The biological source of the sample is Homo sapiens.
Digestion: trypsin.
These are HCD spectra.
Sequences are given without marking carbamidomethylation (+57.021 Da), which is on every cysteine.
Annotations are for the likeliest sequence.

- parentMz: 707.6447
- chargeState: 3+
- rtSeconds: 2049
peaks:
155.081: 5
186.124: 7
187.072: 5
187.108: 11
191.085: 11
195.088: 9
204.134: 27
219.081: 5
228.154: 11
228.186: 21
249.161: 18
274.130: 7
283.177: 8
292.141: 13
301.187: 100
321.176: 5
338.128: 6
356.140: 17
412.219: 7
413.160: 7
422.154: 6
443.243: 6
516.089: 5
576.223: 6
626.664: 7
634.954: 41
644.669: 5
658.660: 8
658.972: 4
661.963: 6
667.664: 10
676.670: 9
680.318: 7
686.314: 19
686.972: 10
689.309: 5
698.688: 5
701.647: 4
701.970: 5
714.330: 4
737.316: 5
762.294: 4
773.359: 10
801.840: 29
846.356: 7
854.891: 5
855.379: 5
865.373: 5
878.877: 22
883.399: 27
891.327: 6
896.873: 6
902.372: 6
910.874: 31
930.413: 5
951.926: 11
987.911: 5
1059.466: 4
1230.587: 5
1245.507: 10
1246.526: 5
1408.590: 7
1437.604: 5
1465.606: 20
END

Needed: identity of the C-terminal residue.
Lysine, K.

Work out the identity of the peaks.
204.134 -> y2 +GK, 301.187 -> y3 +P, 443.243 -> y8^2, 1230.587 -> y11 +SEE, 680.318 -> y12^2 +E, 773.359 -> y14^2 +GE, 854.891 -> y15^2 +Y, 883.399 -> y16^2 +G, 951.926 -> y17^2 +H, 634.954 -> y17^3, 219.081 -> b2 +M(ox)A, 356.140 -> b3 +H, 413.160 -> b4 +G, 576.223 -> b5 +Y, 762.294 -> b7 +GE, 891.327 -> b8 +E, 846.356 -> b15^2, 910.874 -> b16^2 +E, 987.911 -> b18^2 +PG, 186.124 -> y2-H2O, 187.108 -> y2-NH3, 283.177 -> y3-H2O, 412.219 -> y4-H2O, 155.081 -> b2-CH4SO, 292.141 -> b3-CH4SO, 338.128 -> b3-H2O, 902.372 -> b16-NH3^2, 191.085 -> a2, 686.314 -> parent-CH4SO^3, 701.647 -> parent-H2O^3, 701.970 -> parent-NH3^3, 187.072 -> GE internal, 195.088 -> HG internal

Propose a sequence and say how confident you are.
M(ox)AHGYGEESEEERGLEPGK (near certain)